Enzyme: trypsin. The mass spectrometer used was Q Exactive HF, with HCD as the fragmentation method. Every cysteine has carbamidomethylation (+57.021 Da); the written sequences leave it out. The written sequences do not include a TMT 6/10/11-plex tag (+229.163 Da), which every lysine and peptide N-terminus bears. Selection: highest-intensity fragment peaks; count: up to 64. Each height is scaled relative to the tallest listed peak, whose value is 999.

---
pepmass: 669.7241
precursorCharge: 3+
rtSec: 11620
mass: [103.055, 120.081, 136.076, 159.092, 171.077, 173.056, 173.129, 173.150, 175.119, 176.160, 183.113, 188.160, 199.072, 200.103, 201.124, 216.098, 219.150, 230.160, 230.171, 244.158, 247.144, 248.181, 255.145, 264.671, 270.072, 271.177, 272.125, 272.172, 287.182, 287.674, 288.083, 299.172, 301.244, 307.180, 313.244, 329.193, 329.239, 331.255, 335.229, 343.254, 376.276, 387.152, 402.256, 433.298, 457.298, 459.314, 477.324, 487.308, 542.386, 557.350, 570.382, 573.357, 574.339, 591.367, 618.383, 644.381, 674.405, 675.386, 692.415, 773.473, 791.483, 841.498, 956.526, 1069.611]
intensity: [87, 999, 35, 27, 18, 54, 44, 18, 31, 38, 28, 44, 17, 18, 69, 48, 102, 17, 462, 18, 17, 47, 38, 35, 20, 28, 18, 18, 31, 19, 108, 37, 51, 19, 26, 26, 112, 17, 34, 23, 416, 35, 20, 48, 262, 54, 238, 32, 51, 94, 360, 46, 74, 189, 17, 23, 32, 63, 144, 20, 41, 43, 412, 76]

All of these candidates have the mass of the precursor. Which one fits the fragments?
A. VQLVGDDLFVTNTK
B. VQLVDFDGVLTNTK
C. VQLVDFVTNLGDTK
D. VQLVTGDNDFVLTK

Final answer: A, VQLVGDDLFVTNTK. Ion matches (b and y): 11 for A, 7 for B, 5 for C and 5 for D.

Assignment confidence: 0.99
Identified fragments:
376.28 → y1+
477.32 → y2+
591.37 → y3+
692.42 → y4+
791.48 → y5+
329.24 → b1+
457.30 → b2+
570.38 → b3+
841.50 → b6+
956.53 → b7+
1069.61 → b8+
459.31 → y2-H2O+
230.16 → y2-H2O++
573.36 → y3-H2O+
574.34 → y3-NH3+
287.18 → y3-H2O++
287.67 → y3-NH3++
674.41 → y4-H2O+
675.39 → y4-NH3+
773.47 → y5-H2O+
301.24 → a1+
542.39 → a3+
173.06 → internal-GD
173.13 → internal-VT-CO
183.11 → internal-VT-H2O
201.12 → internal-VT
216.10 → internal-TN
219.15 → internal-FV-CO
247.14 → internal-FV
272.13 → internal-VGD
288.08 → internal-GDD
387.15 → internal-VGDD
120.08 → imm. F
230.17 → tag ion